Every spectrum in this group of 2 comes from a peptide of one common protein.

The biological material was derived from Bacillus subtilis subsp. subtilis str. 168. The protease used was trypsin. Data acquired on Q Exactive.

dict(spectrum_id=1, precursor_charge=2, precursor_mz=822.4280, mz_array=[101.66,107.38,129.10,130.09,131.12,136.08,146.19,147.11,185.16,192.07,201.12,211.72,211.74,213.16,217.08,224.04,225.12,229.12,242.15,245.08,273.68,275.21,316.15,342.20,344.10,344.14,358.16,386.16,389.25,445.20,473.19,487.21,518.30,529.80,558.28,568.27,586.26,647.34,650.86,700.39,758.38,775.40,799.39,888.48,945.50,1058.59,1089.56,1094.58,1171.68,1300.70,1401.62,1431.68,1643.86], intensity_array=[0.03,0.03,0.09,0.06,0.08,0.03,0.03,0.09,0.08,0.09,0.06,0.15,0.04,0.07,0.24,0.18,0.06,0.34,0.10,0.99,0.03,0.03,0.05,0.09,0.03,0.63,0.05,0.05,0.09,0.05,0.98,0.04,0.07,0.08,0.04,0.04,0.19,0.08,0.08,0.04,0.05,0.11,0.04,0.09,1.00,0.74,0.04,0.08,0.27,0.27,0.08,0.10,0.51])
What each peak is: 147.11: y1 +K; 275.21: y2 +K; 389.25: y3 +N; 647.34: y5 +EE; 775.40: y6 +Q; 888.48: y7 +L; 945.50: y8 +G; 1058.59: y9 +I; 529.80: y9^2; 1171.68: y10 +I; 1300.70: y11 +E; 650.86: y11^2; 700.39: y12^2 +V; 245.08: b2 +DE; 344.14: b3 +V; 473.19: b4 +E; 129.10: y1-H2O; 130.09: y1-NH3; 758.38: y6-NH3; 568.27: b5-H2O; 217.08: a2; 316.15: a3; 445.20: a4; 1643.86: p; 201.12: EV-CO internal; 229.12: EV internal; 242.15: LQ internal; 342.20: VEI internal; 358.16: EVE internal
Possible identities:
1) DEVEIIGLQEENKK - near certain, 99%

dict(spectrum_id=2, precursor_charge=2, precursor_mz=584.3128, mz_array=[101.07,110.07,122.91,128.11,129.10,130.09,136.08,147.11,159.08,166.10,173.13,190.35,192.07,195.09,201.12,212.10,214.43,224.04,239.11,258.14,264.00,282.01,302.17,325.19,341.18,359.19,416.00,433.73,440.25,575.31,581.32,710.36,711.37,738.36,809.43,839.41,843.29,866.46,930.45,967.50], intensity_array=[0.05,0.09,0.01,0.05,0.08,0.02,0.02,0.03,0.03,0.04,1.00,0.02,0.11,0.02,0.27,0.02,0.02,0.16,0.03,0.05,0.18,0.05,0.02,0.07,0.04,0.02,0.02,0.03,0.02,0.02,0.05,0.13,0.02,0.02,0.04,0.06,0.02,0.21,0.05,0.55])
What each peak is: 147.11: y1 +K; 581.32: y4 +MFR; 710.36: y5 +E; 809.43: y6 +V; 866.46: y7 +G; 433.73: y7^2; 967.50: y8 +T; 201.12: b2 +TV; 302.17: b3 +T; 359.19: b4 +G; 129.10: y1-H2O; 130.09: y1-NH3; 341.18: b4-H2O; 440.25: b5-H2O; 173.13: a2; 575.31: p-H2O^2; 159.08: TG internal; 258.14: VTG internal
Possible identities:
1) TVTGVEMFRK - near certain, 99%

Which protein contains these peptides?
Elongation factor Tu (tuf, P33166).

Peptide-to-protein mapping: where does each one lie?
DEVEIIGLQEENKK (242-255), TVTGVEMFRK (257-266).

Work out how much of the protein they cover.
covered=24; length=396 residues; coverage=6%